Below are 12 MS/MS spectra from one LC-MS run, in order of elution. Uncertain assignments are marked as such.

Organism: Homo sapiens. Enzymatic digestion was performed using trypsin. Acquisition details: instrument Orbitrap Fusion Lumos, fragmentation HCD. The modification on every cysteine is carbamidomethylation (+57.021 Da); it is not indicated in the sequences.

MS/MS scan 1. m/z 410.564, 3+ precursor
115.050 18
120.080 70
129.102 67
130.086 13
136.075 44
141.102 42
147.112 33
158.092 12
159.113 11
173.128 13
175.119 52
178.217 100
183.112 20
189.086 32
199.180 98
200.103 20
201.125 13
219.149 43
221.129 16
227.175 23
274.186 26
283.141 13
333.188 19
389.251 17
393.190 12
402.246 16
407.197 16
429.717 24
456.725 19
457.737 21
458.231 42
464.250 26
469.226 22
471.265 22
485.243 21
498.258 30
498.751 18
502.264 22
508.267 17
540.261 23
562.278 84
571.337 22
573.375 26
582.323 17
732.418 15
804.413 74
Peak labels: 175.119 (y1+) | 274.186 (y2+) | 402.246 (y3+) | 562.278 (y4+) | 804.413 (y5+) | 502.264 (y7++) | 227.175 (b2+) | 158.092 (y1-NH3+) | 458.231 (y6-NH3++) | 199.180 (a2+)
Candidate: LIAQK(gg)CQVR - 0.95

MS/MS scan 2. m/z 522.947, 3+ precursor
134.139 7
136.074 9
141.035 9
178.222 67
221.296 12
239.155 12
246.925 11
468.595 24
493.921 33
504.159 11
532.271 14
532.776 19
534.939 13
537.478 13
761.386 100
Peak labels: no assignments
Candidate: no confident match

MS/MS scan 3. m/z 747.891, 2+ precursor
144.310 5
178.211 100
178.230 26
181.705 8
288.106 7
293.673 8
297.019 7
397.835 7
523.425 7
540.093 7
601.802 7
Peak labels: no assignments
Candidate: unassigned

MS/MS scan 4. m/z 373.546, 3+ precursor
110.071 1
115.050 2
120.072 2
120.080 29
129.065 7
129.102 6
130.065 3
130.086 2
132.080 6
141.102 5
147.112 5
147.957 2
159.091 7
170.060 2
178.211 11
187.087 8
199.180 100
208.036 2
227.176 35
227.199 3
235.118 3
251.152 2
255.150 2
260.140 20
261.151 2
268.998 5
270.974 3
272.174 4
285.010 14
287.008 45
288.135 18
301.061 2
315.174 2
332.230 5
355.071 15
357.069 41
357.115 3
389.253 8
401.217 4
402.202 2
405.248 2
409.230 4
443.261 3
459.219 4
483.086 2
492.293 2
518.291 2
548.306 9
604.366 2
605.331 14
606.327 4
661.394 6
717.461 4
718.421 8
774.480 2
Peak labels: 147.112 (y1+) | 389.253 (y2+) | 518.291 (y3+) | 605.331 (y4+) | 718.421 (y5+) | 288.135 (b2+) | 401.217 (b3+) | 129.102 (y1-H2O+) | 130.086 (y1-NH3+) | 260.140 (a2+) | 159.091 (immonium W)
Candidate: TWLLSEK(gg)K - 0.85 / something unlisted - 0.15

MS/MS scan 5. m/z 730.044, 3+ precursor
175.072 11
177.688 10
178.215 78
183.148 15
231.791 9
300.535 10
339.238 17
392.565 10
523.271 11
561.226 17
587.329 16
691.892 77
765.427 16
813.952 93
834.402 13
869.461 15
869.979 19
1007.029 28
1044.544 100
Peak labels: no assignments
Candidate: unknown

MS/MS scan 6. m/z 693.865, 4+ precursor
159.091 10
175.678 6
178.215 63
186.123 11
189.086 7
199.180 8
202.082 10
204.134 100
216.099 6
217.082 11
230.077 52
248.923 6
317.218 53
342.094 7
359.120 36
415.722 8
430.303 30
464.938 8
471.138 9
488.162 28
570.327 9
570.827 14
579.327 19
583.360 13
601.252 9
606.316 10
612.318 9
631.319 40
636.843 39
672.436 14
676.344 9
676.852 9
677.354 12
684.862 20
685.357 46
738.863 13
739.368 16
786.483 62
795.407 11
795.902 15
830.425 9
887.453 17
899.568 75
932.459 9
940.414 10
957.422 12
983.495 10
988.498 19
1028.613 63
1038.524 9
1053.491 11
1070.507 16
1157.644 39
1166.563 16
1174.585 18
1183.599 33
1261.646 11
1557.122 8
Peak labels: no assignments
Candidate: no confident match

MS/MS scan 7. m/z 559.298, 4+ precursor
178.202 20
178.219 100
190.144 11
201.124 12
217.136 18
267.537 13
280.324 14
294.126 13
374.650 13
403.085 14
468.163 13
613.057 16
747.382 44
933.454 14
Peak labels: no assignments
Candidate: unidentified

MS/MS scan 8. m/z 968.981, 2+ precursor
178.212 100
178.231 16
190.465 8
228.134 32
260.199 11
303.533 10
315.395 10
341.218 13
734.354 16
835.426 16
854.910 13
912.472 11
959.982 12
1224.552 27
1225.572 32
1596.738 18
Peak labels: 1596.738 (y11+) | 228.134 (b2+) | 341.218 (b3+) | 959.982 (parent-H2O++)
Candidate: VQIGK(gg)CYYRLGM(ox)YR - 0.40 / something unlisted - 0.60

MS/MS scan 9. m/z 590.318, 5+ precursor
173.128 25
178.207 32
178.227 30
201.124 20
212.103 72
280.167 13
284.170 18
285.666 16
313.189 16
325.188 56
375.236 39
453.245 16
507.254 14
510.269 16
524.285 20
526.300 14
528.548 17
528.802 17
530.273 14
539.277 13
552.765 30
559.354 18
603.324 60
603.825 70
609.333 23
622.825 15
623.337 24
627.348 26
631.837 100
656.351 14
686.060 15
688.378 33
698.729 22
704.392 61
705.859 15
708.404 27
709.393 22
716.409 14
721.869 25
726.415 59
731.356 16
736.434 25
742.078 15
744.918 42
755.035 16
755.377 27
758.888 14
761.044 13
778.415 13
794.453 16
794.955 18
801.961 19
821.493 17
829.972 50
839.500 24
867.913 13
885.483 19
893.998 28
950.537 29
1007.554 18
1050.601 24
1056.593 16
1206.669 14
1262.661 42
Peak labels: no assignments
Candidate: not identified

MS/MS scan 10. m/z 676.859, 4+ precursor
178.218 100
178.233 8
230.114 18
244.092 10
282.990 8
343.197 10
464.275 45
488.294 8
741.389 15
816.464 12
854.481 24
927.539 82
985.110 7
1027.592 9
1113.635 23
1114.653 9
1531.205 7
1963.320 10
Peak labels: no assignments
Candidate: none found

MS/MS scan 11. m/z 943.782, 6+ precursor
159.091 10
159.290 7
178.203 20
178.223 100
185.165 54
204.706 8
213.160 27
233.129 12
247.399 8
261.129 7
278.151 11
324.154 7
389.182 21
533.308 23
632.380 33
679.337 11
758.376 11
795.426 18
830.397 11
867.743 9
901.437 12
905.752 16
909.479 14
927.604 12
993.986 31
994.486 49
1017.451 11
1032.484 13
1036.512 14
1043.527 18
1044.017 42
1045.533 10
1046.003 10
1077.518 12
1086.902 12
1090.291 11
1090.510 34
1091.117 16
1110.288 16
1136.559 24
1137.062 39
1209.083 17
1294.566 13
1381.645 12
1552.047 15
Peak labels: no assignments
Candidate: no peptide assigned

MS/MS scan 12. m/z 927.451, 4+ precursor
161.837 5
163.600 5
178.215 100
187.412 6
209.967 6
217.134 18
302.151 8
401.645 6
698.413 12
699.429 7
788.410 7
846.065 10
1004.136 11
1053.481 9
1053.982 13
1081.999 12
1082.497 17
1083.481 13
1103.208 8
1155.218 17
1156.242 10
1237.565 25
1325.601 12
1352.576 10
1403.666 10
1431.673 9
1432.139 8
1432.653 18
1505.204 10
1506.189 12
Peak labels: no assignments
Candidate: unknown